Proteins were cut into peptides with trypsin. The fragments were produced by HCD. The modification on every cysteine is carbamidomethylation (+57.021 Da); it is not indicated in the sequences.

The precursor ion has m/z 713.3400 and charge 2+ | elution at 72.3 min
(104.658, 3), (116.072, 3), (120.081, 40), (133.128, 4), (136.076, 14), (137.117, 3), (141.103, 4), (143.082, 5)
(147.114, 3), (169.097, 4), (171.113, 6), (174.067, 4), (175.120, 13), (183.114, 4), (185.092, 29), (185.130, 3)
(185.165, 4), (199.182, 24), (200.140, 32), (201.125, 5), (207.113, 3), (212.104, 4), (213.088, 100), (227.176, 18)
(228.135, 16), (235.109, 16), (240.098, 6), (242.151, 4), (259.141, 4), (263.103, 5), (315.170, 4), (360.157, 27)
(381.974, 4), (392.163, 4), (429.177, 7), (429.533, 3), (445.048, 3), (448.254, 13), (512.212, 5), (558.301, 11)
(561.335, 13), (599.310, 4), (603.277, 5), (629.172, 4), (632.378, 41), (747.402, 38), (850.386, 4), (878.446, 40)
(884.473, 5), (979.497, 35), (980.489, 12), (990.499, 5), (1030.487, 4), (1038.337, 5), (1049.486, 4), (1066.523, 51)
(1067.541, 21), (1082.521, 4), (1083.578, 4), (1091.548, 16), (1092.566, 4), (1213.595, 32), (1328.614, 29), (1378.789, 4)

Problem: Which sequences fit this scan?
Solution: PDFSTMDALTATR (99%)

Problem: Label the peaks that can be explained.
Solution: 213.088 -> b2, 1066.523 -> y10, 632.378 -> y6, 120.081 -> imm(F), 878.446 -> y8, 747.402 -> y7, 979.497 -> y9, 1213.595 -> y11, 1328.614 -> y12, 185.092 -> a2, 360.157 -> b3, 235.109 -> internal-FS, 448.254 -> y4, 175.120 -> y1, 561.335 -> y5, 429.177 -> b4-H2O, 263.103 -> internal-DF, 259.141 -> y2-NH3, 185.130 -> internal-AL, 207.113 -> internal-FS-CO

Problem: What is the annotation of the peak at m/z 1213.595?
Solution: m/z 1213.595 represents y11, namely the last 11 residues (FSTMDALTATR), charge 1+.

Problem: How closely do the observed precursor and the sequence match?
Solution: Error +3.4 ppm vs. calculated m/z 713.3376.

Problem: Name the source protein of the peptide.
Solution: Rho GTPase-activating protein 35 (ARHGAP35, Q9NRY4), residues 1407 to 1419.